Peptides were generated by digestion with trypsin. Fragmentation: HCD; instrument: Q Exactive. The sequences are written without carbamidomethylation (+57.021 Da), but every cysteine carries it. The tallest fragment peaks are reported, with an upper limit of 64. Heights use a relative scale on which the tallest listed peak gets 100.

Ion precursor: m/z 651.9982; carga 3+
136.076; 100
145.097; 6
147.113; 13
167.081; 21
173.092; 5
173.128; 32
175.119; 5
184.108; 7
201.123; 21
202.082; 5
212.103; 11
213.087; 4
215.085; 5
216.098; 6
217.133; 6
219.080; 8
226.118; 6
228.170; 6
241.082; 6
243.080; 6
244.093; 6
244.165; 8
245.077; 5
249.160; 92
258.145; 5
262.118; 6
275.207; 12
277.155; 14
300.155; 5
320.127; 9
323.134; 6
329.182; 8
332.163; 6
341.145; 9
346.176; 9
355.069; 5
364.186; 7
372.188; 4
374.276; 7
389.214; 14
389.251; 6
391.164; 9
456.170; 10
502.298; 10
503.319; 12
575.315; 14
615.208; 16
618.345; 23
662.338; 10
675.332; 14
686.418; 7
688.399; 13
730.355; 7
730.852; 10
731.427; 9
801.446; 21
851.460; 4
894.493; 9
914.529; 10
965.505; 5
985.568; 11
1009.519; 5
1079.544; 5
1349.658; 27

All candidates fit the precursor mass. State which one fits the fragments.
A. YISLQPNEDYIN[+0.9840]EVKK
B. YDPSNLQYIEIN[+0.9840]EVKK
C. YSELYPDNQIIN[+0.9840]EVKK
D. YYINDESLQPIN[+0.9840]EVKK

A fits best. Totals of matched b and y ions: 12 for A, 6 for B, 6 for C and 6 for D.

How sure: high
Labelled peaks:
136.076 immonium Y
147.113 y1
173.128 int IS-CO
184.108 int PN-CO
201.123 int IS
212.103 int PN
216.098 int NE-CO
226.118 int QP
228.170 int VK
244.093 int NE
245.077 int ED
249.160 a2
275.207 y2
277.155 b2
323.134 int PNE-H2O
329.182 int SLQ
341.145 int PNE
346.176 b3-H2O
364.186 b3
374.276 y3
456.170 int PNED
503.319 y4
618.345 y5
675.332 y11²⁺
730.355 y12-H2O²⁺
730.852 y12-NH3²⁺
731.427 y6
894.493 y7
1009.519 y8
1349.658 y11